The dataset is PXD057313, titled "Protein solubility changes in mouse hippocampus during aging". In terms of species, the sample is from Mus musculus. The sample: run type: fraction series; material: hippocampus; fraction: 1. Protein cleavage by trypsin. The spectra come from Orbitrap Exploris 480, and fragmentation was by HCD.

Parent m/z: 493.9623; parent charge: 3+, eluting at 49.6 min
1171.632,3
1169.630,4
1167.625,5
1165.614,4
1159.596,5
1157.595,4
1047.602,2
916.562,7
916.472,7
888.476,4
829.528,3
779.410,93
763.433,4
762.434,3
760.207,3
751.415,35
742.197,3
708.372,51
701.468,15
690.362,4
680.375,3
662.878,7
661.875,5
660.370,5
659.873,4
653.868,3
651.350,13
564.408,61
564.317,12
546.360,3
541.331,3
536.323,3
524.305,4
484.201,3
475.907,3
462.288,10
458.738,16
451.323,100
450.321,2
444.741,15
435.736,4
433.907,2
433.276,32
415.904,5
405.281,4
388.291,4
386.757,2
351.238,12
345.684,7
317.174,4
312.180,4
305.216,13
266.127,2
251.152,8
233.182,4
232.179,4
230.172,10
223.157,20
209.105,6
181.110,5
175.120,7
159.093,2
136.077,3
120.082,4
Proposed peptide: (tmtpro)-QMSGAHIK(tmtpro) (99%)
Mods: a TMTpro tag on the N-terminus and a TMTpro tag on K8; Share of listed intensity explained: 77%; Bond coverage: 7 of 7; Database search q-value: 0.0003; Protein match: Poly(rC)-binding protein 4 (Pcbp4, P57724); Location: 269-276; Taxon: Mus musculus; Residues the ladder does not order: none
Peak labels: {"y1+": 451.323, "y2+": 564.408, "y3+": 701.468, "y3++": 351.238, "y4++": 386.757, "y5+": 829.528, "y6+": 916.562, "y7+": 1047.602, "y7++": 524.305, "b1+": 433.276, "b2+": 564.317, "b3+": 651.350, "b4+": 708.372, "b5+": 779.410, "b6+": 916.472, "b6++": 458.738, "b4-H2O+": 690.362, "a1+": 405.281, "a2+": 536.323, "a4+": 680.375, "a5+": 751.415, "a6+": 888.476, "internal AH-CO": 181.110, "internal AH": 209.105, "internal HI-CO": 223.157, "internal HI": 251.152, "internal GAH": 266.127, "tag ion": 305.216}